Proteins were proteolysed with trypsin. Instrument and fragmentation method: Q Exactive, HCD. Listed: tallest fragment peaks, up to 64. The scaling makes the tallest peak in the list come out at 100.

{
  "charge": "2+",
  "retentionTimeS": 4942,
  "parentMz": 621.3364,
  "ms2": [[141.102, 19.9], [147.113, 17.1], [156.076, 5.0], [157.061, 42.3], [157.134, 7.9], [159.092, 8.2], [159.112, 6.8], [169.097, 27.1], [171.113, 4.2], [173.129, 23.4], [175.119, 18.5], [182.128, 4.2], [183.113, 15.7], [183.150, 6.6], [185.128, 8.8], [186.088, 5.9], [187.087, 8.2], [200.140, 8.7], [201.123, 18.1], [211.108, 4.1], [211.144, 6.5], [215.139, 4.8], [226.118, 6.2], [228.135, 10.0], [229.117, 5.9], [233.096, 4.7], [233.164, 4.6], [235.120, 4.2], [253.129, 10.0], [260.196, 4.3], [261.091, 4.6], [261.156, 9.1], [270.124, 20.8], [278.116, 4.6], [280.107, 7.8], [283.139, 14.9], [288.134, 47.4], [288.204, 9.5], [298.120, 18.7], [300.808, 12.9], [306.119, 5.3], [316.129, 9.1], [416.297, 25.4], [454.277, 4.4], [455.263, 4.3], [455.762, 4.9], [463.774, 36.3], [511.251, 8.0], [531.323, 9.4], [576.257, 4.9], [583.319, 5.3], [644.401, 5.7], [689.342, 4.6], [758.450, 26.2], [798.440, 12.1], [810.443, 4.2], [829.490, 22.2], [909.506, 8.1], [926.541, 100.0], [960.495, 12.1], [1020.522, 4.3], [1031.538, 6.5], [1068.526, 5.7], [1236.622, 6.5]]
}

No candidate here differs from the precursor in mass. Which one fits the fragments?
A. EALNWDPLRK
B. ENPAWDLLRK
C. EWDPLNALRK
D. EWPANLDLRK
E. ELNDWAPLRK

D, peptide EWPANLDLRK. The matched b and y ions number 2 for A, 3 for B, 5 for C, 9 for D and 2 for E.

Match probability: 0.99
Ions assigned: PA-28 internal 141.102, y1 147.113, Imm-W 159.092, PA internal 169.097, AN internal 186.088, NL-28 internal 200.140, LD-28 internal 201.123, NL internal 228.135, LD internal 229.117, PAN internal 283.139, a2 288.134, b2-18 298.120, b2 316.129, y3 416.297, y8-17^2 455.263, y8-17^2 M+1 455.762, y8^2 463.774, PANLD internal 511.251, y4 531.323, y5 644.401, y6 758.450, y7 829.490, y8-17 909.506, y8 926.541